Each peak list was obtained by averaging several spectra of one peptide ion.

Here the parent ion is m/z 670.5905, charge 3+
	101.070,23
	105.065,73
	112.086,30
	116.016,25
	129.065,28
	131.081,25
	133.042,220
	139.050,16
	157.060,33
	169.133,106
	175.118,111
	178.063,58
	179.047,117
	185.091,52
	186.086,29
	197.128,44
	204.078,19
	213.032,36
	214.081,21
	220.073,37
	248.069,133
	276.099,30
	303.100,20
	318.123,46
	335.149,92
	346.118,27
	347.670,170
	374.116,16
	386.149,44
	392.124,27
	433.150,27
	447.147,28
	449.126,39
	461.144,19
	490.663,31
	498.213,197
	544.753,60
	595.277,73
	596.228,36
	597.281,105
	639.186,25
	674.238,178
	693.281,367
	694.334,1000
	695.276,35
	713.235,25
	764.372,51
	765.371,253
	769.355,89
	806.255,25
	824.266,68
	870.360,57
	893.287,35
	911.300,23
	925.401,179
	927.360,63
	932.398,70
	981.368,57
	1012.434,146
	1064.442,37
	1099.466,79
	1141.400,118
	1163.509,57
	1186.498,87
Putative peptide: SC[Carbamidomethyl]GSSC[Carbamidomethyl]GQSSSC[Carbamidomethyl]APVYC[Carbamidomethyl]R
ID confidence: 99%
Modifications: carbamidomethylation on C2, carbamidomethylation on C6, carbamidomethylation on C12 and carbamidomethylation on C17; Molecular formula: C75H120N26O31S4; Share of listed intensity explained: 62%; Bond coverage: 13 of 17; Stretches of unproven order: S1-C2, G3-S4, S5-C6, G7-Q8
Identified fragments:
y1+	175.118
y2+	335.149
y3+	498.213
y4+	597.281
y5+	694.334
y5++	347.670
y6+	765.371
y7+	925.401
y8+	1012.434
y9+	1099.466
y10+	1186.498
b2+	248.069
b4+	392.124
b6+	639.186
b8+	824.266
b9+	911.300
y2-NH3+	318.123
b4-H2O+	374.116
b5-H2O+	461.144
b8-H2O+	806.255
b9-H2O+	893.287
a2+	220.073
int(PV-CO)	169.133
int(GQ)	186.086
int(PV)	197.128
int(C[Carbamidomethyl]GQ)	346.118
int(SC[Carbamidomethyl]GQ)	433.150
imm(Q)	101.070
imm(R-NH3)	112.086
imm(C(cam))	133.042

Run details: Sample source (organism): Homo sapiens. Tandem mass spectra were obtained by HCD.